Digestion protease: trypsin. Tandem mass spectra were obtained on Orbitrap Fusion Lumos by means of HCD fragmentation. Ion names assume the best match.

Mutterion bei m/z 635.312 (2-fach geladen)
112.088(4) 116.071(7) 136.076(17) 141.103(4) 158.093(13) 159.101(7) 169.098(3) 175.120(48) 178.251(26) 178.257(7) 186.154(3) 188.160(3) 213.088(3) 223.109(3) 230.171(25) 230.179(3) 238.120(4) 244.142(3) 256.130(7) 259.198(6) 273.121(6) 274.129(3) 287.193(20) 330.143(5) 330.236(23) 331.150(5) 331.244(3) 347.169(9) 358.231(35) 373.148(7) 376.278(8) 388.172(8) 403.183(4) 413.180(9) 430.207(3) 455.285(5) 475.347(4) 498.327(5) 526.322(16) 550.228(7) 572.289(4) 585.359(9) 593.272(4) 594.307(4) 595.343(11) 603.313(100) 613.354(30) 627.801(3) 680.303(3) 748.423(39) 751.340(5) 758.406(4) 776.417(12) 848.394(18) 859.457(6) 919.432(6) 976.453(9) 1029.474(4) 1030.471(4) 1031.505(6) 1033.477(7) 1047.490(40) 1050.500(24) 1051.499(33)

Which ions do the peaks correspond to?
175.12 y1, 347.17 y3, 287.19 b1, 358.23 b2, 455.29 b3, 526.32 b4, 613.35 b5, 776.42 b6, 158.09 y1-NH3, 273.12 y2-NH3, 330.14 y3-NH3, 430.21 y4-CH4SO, 593.27 y5-CH4SO, 680.30 y6-CH4SO, 751.34 y7-CH4SO, 848.39 y8-CH4SO, 919.43 y9-CH4SO, 595.34 b5-H2O, 758.41 b6-H2O, 859.46 b7-CH4SO, 1031.51 b9-CH4SO, 259.20 a1, 330.24 a2, 498.33 a4, 585.36 a5, 748.42 a6, 603.31 precursor-CH4SO^2+, 238.12 internal PAS-H2O, 256.13 internal PAS, 112.09 R-NH3 immonium, 136.08 Y immonium, 230.17 cleaved tag

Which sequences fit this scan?
1. (tmt)-GAPASYM(ox)GDR | 0.99

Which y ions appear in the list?
y1 and y3.

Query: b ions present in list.
b1, b2, b3, b4, b5 and b6.

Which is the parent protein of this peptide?
4Fe-4S ferredoxin-type domain-containing protein (Dhaf_3083, B8G045), residues 514 to 523.